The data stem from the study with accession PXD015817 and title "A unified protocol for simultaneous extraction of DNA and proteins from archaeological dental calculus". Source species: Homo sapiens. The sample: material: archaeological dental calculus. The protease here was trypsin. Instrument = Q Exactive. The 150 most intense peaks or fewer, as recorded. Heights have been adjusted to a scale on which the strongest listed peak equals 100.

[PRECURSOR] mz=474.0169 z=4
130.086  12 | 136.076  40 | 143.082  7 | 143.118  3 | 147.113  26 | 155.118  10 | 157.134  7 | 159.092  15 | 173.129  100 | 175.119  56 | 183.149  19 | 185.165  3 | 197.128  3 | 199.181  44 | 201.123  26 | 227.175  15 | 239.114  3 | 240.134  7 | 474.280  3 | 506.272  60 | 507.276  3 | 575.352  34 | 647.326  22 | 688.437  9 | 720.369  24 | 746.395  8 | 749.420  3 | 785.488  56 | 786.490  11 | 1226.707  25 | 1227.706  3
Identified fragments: 175.119 (y1 +R); 575.352 (y5); 688.437 (y6 +L); 785.488 (y7 +P); 1226.707 (y11); 201.123 (b2 +LS); 173.129 (a2); 239.114 (int. TH); 786.490 (y7 M+1); 1227.706 (y11 M+1)
Peptide call: LSIN[Deamidated]THPSQ[Deamidated]KPLSITVR, 80%